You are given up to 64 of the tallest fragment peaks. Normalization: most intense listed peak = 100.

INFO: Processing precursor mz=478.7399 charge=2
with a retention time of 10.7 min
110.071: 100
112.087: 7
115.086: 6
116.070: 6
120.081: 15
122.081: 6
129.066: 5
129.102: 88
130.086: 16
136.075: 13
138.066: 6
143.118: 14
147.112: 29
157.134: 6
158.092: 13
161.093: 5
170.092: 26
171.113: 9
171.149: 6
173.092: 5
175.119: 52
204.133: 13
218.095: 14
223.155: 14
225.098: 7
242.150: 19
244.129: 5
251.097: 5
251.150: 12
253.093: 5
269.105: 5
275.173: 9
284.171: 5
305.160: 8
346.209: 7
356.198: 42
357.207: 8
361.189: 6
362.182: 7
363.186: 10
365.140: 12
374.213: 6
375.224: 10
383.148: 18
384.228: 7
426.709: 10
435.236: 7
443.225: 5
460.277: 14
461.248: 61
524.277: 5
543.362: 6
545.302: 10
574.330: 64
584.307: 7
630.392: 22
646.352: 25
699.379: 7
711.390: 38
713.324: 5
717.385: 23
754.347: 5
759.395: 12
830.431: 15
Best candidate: NMHLSAQR
Estimated probability: 99%
Not ruled out: none in contention
Mods: none
Precursor mass error: -0.6 ppm
Matched intensity: 45%
Bond coverage: 5 of 7
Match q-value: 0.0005
Observed mass: 955.465 Da
Residues whose order the peaks leave open: N1-M2, A6-Q7
Assigned peaks: immonium H = 110.071, immonium R-NH3 = 112.087, y1-NH3 = 158.092, y1 = 175.119, a2 = 218.095, int. HL-CO = 223.155, int. HL = 251.150, int. MH = 269.105, y6++ = 356.198, b3-H2O = 365.140, y3 = 374.213, b3 = 383.148, y4 = 461.248, y5 = 574.330, y6 = 711.390

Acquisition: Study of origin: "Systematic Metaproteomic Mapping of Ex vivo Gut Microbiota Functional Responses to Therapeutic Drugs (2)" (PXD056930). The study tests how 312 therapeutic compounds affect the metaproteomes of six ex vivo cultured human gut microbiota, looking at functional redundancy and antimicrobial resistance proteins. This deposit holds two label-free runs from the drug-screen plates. The sample: organism: human gut metagenome; material: feces (ex vivo cultured gut microbiota). The enzyme used for digestion was trypsin. Instrument and fragmentation method: Orbitrap Exploris 480, HCD.